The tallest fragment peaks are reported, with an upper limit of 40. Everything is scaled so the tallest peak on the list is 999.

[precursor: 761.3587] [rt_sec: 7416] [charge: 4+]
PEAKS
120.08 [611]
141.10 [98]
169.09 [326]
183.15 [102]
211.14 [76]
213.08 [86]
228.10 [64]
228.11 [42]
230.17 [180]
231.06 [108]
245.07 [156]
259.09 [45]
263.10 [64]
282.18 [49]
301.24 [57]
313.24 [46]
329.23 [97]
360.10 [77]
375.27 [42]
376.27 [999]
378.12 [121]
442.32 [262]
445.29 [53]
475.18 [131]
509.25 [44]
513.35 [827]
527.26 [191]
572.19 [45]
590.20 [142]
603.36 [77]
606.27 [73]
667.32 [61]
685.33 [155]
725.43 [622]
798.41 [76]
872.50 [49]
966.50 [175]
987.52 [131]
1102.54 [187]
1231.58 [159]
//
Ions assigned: 376.27 -> y1+, 527.26 -> y2+, 685.33 -> y4+, 798.41 -> y5+, 966.50 -> y7+, 329.23 -> b1+, 442.32 -> b2+, 513.35 -> b3+, 725.43 -> b5+, 872.50 -> b6+, 987.52 -> b7+, 1102.54 -> b8+, 1231.58 -> b9+, 509.25 -> y2-H2O+, 667.32 -> y4-H2O+, 301.24 -> a1+, 141.10 -> internal-AP-CO, 169.09 -> internal-AP, 183.15 -> internal-PL-CO, 211.14 -> internal-PL, 213.08 -> internal-PD, 231.06 -> internal-DD, 245.07 -> internal-DE, 259.09 -> internal-EE, 263.10 -> internal-DF, 282.18 -> internal-LAP, 360.10 -> internal-DDE, 378.12 -> internal-DFD, 475.18 -> internal-PDFD, 590.20 -> internal-PDFDD, 120.08 -> Imm-F, 230.17 -> whole tag
Possible identities:
* (tmt)-VLAPDFDDEFDDEEPLPAIGTC(triox)K(tmt) | 0.90
Mods: a TMT 6/10/11-plex tag on the N-terminus, trioxidation on C22 and a TMT 6/10/11-plex tag on K23; Formula: C128[13C]8H206N26[15N]2O48S; Calculated mass: 3041.4469 Da; Explained intensity: 94%; Cleavages seen: 13 of 22; Source protein: Formin-binding protein 1 (Fnbp1, Q80TY0); Protein's organism: Mus musculus; Observed mass: 3041.406 Da

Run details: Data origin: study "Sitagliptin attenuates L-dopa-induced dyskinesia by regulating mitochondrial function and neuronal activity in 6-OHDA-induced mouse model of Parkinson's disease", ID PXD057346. The sample comes from Mus musculus. The digesting enzyme was trypsin. Fragmentation: HCD; instrument: Orbitrap Exploris 240.